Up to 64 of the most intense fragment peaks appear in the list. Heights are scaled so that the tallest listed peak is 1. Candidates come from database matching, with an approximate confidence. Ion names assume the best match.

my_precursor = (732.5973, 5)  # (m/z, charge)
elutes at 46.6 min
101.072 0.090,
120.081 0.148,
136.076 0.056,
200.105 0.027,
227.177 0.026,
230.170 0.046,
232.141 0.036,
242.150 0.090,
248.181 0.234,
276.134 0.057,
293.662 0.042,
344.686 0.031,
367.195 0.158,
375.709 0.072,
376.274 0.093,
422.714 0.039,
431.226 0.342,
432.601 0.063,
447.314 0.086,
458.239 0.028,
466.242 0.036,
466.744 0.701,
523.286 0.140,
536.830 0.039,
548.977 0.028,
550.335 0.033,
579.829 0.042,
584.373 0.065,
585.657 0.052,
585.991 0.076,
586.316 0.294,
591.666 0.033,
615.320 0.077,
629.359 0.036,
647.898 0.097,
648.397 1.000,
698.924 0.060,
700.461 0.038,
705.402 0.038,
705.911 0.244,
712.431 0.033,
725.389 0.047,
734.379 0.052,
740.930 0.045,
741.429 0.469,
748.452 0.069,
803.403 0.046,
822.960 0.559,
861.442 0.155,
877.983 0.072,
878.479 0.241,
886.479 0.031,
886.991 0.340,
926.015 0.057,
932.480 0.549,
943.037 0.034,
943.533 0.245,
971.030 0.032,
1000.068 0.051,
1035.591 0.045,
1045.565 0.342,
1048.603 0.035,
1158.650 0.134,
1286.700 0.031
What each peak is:
y2 +GR	232.14
y9^2	615.32
y12^2 +NYV	803.40
b5^2	536.83
b9^2	698.92
b10^2 +V	748.45
b14^2	971.03
immonium Y	136.08
tag ion	230.17
Proposed peptides:
  [+229.1629]-GEWIK[+229.1629]PGAVVIDC[+57.0215]GINYVPDDTK[+229.1629]PN[+0.9840]GR (very weak)

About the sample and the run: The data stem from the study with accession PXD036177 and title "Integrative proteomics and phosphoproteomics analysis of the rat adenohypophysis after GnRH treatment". The sample was obtained from Rattus norvegicus. The sample: material: adenohypophysis; multiplexed conditions: negative control and GnRH (gonadorelin) treated. Enzyme used for proteolysis: trypsin. Precursors were fragmented using HCD; instrument: Q Exactive HF.